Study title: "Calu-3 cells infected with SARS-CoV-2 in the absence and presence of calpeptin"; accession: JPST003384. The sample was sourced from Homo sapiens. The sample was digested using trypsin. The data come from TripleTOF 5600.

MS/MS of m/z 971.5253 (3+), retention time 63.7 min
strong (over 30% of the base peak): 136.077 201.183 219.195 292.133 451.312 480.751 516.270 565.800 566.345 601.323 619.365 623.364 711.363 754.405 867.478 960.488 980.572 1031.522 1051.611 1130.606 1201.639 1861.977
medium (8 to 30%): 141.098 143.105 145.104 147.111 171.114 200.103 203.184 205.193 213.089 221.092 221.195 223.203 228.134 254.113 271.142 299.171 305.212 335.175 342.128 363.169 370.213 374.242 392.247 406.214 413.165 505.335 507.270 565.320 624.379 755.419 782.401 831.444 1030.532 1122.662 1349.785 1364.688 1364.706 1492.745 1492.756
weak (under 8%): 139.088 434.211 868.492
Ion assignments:
y1 +K[iTRAQ8plex] 451.31
y2 +D 566.35
y3 +G 623.36
y4 +M 754.41
y5 +L 867.48
y6 +I 980.57
y7 +A 1051.61
y8 +A 1122.66
y10 +VQ 1349.79
b1 +[iTRAQ8plex]-S 392.25
b2 +I 505.34
b3 +N 619.37
b5 +PD 831.44
b6 +E 960.49
b7 +A 1031.52
b8 +V 1130.61
b9 +A 1201.64
b10 +Y 1364.71
b12 +GA 1492.76
b16 1861.98
int. AV 171.11
int. QA 200.10
int. PD 213.09
int. YG 221.09
int. IN 228.13
int. QAA 271.14
int. AVQ 299.17
int. PDE 342.13
int. AYGA 363.17
int. PDEA 413.17
Imm-Y 136.08
cleaved tag 305.21
Peptide matches:
1. [iTRAQ8plex]-SINPDEAVAYGAAVQAAILMGDK[iTRAQ8plex] (prob. 99%)
Modified residues: an iTRAQ 8-plex tag on the N-terminus and an iTRAQ 8-plex tag on K23
Monoisotopic mass: 2911.5575 Da
Error: -1.2 ppm
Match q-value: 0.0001
Residues whose order the peaks leave open: P4-D5, G11-A12, V14-Q15